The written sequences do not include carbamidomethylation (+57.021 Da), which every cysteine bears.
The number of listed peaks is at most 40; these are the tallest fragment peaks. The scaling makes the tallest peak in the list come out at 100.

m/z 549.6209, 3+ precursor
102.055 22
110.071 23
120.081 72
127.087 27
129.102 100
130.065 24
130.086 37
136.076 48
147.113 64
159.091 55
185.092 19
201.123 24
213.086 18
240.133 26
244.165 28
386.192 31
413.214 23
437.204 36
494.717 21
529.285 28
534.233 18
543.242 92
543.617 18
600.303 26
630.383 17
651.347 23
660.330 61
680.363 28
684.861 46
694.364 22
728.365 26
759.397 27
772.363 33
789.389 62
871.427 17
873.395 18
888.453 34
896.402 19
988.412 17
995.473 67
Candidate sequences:
* QLRFEDVVNQSSPK: 90%
Modified residues: none
Monoisotopic mass: 1645.8424 Da
Share of listed intensity explained: 43%
Backbone bonds with an ion: 5 of 13
Order not fixed by the main ion series: Q1-D6, N9-S12
Annotation:
147.113 y1
244.165 y2
660.330 y6
759.397 y7
789.389 b6
888.453 b7
129.102 y1-H2O
130.086 y1-NH3
772.363 b6-NH3
386.192 b6-H2O++
871.427 b7-NH3
543.617 prec-H2O+++
102.055 imm(E)
120.081 imm(F)
Another precursor seems to contribute: VFRQYWDIPDGTDCHRK (4+, m/z 549.01): y4 600.303, b5 694.364, y7 873.395, b7 995.473

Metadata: The sample was taken from Homo sapiens. Protein digestion was performed with trypsin. Fragmentation technique: HCD.